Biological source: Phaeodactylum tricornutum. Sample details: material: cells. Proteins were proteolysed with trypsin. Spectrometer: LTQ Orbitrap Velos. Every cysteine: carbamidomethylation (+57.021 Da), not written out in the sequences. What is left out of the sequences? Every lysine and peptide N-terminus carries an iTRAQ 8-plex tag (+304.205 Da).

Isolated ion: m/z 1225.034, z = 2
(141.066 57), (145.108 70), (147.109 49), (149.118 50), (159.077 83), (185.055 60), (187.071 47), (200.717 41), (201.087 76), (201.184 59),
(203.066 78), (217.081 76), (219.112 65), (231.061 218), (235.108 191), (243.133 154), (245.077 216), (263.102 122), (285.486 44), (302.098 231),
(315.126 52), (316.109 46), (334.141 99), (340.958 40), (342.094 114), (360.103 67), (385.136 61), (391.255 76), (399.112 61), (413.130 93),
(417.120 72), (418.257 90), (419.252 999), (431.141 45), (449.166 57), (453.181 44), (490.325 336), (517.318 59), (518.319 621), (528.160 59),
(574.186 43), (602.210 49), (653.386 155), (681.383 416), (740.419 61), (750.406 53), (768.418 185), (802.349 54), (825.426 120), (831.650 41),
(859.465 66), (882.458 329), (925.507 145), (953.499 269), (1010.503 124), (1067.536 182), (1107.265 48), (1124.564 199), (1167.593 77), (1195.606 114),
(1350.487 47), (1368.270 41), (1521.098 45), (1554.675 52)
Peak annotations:
| m/z | ion |
|---|---|
| 419.252 | b1 +N |
| 518.319 | b2 +V |
| 681.383 | b3 +Y |
| 768.418 | b4 +S |
| 825.426 | b5 +G |
| 882.458 | b6 +G |
| 953.499 | b7 +A |
| 1010.503 | b8 +G |
| 1067.536 | b9 +G |
| 1124.564 | b10 +G |
| 1195.606 | b11 +A |
| 1554.675 | b14 +EDD |
| 243.133 | y2-H2O |
| 750.406 | b4-H2O |
| 391.255 | a1 |
| 490.325 | a2 |
| 653.386 | a3 |
| 740.419 | a4 |
| 1167.593 | a11 |
| 159.077 | int. DA-CO |
| 187.071 | int. DA |
| 201.087 | int. AE |
| 203.066 | int. DD-CO |
| 217.081 | int. ED-CO |
| 219.112 | int. FA |
| 231.061 | int. DD |
| 235.108 | int. DF-CO |
| 245.077 | int. ED |
| 263.102 | int. DF |
| 302.098 | int. DDA |
| 315.126 | int. GGAE |
| 342.094 | int. EDD-H2O |
| 360.103 | int. EDD |
| 417.120 | int. DDAD |
| 431.141 | int. AEDD |
| 449.166 | int. DADF |
Best match: NVYSGGAGGGAEDDADFADDEL
How sure: 99%
Formula: C95[13C]7H149N26[15N]O43; Calculated monoisotopic mass: 2448.0508 Da; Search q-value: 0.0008; From protein: BiP (Q41074); Location: 638-659; Stretches of unproven order: E12-D14, A15-L22